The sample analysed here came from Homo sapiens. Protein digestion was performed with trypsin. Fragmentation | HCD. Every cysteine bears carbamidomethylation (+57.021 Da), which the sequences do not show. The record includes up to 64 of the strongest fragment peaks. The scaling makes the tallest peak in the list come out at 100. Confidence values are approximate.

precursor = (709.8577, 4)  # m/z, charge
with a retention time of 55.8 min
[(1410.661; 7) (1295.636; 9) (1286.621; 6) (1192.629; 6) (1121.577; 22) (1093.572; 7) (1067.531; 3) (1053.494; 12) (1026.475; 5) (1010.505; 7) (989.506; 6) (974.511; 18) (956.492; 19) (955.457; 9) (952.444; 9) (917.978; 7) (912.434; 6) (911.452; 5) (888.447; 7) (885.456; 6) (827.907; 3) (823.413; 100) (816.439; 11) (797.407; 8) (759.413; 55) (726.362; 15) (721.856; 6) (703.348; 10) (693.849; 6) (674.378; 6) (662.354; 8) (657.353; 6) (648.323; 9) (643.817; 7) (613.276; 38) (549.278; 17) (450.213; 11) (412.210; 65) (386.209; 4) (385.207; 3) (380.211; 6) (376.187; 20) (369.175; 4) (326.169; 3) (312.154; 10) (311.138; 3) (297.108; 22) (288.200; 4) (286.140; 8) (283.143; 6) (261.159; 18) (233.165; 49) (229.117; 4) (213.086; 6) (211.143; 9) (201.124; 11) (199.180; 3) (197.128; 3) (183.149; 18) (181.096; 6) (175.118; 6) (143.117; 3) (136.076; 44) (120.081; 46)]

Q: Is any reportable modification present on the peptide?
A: Yes, it has oxidation on M22.

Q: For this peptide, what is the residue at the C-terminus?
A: Arginine, symbol R.

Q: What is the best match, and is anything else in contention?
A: FIDPLAKEEENVGIDITEPLYM[+15.9949]QR
How sure: high
Alternatives: none in contention

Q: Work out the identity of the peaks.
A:
120.081	Imm-F
136.076	Imm-Y
175.118	y1
183.149	PL-CO internal
201.124	ID-CO internal
211.143	PL internal
213.086	DP internal
229.117	ID internal
233.165	a2
261.159	b2
286.140	GID internal
326.169	IDP internal
376.187	b3
380.211	y6-CH4SO++
385.207	VGID internal
412.210	y6++
450.213	y3
549.278	y4-CH4SO
613.276	y4
643.817	b11++
657.353	b6
721.856	b13++
726.362	y5
759.413	y6-CH4SO
823.413	y6
888.447	y15-H2O++
952.444	y7
989.506	y8-CH4SO
1026.475	y17++
1053.494	y8
1286.621	b11